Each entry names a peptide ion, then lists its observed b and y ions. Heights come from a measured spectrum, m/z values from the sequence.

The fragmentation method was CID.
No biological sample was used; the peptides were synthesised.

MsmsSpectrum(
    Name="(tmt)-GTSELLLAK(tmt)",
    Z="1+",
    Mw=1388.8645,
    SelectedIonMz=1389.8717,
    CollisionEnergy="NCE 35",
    productMz=[447.313, 475.271, 560.397, 604.314, 673.481, 717.398, 786.565, 830.482, 915.608, 943.566, 1002.640, 1014.603, 1103.687],
    rel_int=[110, 40, 150, 370, 130, 540, 170, 940, 130, 1000, 80, 730, 70],
    annotation=["y2", "b3", "y3", "b4", "y4", "b5", "y5", "b6", "y6", "b7", "y7", "b8", "y8"]
)

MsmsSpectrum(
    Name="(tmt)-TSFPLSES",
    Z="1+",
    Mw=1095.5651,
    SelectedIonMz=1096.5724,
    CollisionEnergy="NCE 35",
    productMz=[331.218, 418.250, 532.261, 565.318, 662.371, 679.330, 766.362, 775.455, 862.487, 991.530],
    rel_int=[40, 140, 80, 510, 60, 40, 10, 280, 260, 1000],
    annotation=["b1", "b2", "y5", "b3", "b4", "y6", "y7", "b5", "b6", "b7"]
)

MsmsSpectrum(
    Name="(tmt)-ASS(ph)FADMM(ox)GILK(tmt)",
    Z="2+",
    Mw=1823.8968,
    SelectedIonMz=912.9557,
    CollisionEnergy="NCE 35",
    productMz=[301.207, 376.276, 388.239, 469.274, 489.360, 526.788, 555.238, 562.306, 602.444, 635.840, 659.465, 702.306, 719.340, 762.856, 773.343, 806.501, 888.370, 937.541, 1019.411, 1052.568, 1123.605, 1166.446, 1223.468, 1270.674, 1336.552, 1437.672, 1449.636],
    rel_int=[170, 1000, 60, 60, 520, 260, 60, 50, 170, 40, 180, 90, 30, 150, 150, 140, 600, 760, 110, 170, 170, 100, 90, 260, 150, 20, 410],
    annotation=["b1", "y1", "b2", "y6 2+", "y2", "y7 2+", "b3", "y8 2+", "y3", "y9 2+", "y4", "b4", "y10 2+", "y11 2+", "b5", "y5", "b6", "y6", "b7", "y7", "y8", "b8", "b9", "y9", "b10", "y10", "b11"]
)

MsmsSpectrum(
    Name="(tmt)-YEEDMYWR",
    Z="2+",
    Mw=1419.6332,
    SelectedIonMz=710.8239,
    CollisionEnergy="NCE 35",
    productMz=[361.198, 393.234, 522.276, 524.262, 651.319, 655.302, 766.346, 770.329, 897.386, 899.372, 1028.414, 1060.449, 1246.529],
    rel_int=[20, 50, 120, 30, 120, 1000, 960, 110, 200, 100, 100, 300, 80],
    annotation=["y2", "b1", "b2", "y3", "b3", "y4", "b4", "y5", "b5", "y6", "y7", "b6", "b7"]
)

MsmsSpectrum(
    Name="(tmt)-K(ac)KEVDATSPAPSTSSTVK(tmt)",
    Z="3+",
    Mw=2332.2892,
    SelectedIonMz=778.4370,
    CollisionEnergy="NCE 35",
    productMz=[329.210, 375.732, 376.276, 378.744, 400.276, 426.255, 436.258, 471.777, 475.344, 518.298, 522.300, 528.371, 553.816, 565.816, 576.392, 602.343, 614.343, 645.859, 649.861, 657.413, 663.424, 696.383, 698.388, 731.901, 741.904, 750.456, 756.482, 789.415, 792.428, 835.944, 838.949, 851.504, 871.509, 879.460, 903.470, 929.983, 938.536, 942.546, 967.518, 979.518, 1035.588, 1043.593, 1106.625, 1130.625, 1203.678, 1290.710, 1298.715, 1391.758],
    rel_int=[20, 30, 340, 20, 40, 20, 20, 60, 150, 600, 70, 50, 30, 330, 130, 1000, 70, 220, 600, 60, 230, 170, 130, 130, 10, 350, 850, 20, 80, 150, 30, 130, 80, 100, 30, 110, 50, 70, 30, 240, 670, 200, 50, 420, 400, 50, 290, 20],
    annotation=["b3 2+", "y5 2+", "y1", "b4 2+", "b1", "y6 2+", "b5 2+", "b6 2+", "y2", "y8 2+", "b7 2+", "b2", "y9 2+", "b8 2+", "y3", "y10 2+", "b9 2+", "y11 2+", "b10 2+", "b3", "y4", "y12 2+", "b11 2+", "y13 2+", "b12 2+", "y5", "b4", "y14 2+", "b13 2+", "b14 2+", "y15 2+", "y6", "b5", "b15 2+", "y16 2+", "b16 2+", "y7", "b6", "y17 2+", "b17 2+", "y8", "b7", "y9", "b8", "y10", "y11", "b10", "y12"]
)